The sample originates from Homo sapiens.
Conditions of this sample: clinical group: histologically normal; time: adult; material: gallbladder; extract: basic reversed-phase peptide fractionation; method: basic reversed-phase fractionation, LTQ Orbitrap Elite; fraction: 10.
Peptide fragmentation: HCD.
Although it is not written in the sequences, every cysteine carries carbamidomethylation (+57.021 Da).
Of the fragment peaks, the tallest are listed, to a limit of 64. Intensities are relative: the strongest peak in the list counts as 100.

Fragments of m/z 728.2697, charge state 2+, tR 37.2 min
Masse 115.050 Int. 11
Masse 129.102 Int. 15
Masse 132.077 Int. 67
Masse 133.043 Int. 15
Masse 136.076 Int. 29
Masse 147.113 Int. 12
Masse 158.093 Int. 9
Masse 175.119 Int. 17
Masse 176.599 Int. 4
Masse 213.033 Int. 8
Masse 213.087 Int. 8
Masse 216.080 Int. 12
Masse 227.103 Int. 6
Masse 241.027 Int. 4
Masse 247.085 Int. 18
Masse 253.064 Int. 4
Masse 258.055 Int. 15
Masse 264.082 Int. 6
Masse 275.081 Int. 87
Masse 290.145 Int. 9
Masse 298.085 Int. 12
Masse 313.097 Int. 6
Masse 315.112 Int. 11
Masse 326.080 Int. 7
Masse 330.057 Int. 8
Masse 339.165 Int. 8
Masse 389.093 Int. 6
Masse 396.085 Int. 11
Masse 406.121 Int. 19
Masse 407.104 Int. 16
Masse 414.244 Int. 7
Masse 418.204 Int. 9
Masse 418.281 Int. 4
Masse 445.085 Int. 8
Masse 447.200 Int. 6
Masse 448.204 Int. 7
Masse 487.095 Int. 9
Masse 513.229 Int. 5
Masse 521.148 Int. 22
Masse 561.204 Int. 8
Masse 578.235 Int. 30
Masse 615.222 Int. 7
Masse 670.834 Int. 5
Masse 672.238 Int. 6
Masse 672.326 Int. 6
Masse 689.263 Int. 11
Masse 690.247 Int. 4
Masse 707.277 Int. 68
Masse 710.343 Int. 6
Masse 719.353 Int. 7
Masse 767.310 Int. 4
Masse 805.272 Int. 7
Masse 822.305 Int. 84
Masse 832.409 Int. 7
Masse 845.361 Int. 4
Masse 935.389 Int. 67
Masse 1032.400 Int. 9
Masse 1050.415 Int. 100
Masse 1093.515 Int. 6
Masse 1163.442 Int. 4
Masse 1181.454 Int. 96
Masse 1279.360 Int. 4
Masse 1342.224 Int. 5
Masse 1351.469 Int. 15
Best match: NCMDIDECERN
ID confidence: 99%
PTMs: only the fixed ones; Calculated mass: 1454.5224 Da; Error: +1.6 ppm; Explained intensity: 64%; Protein: Fibrillin-2 (FBN2, P35556); Protein's organism: Homo sapiens; Precursor neutral mass: 1454.525 Da
Matched peaks: y1-H2O+ at 115.050 | C(cam) immonium at 133.043 | a2+ at 247.085 | b2-NH3+ at 258.055 | b2+ at 275.081 | b3-NH3+ at 389.093 | b3+ at 406.121 | internal CMD at 407.104 | y3+ at 418.204 | b4+ at 521.148 | y4-NH3+ at 561.204 | y4+ at 578.235 | y5-H2O+ at 689.263 | y5-NH3+ at 690.247 | y5+ at 707.277 | y6-NH3+ at 805.272 | y6+ at 822.305 | y7+ at 935.389 | y8-H2O+ at 1032.400 | y8+ at 1050.415 | y9-H2O+ at 1163.442 | y9+ at 1181.454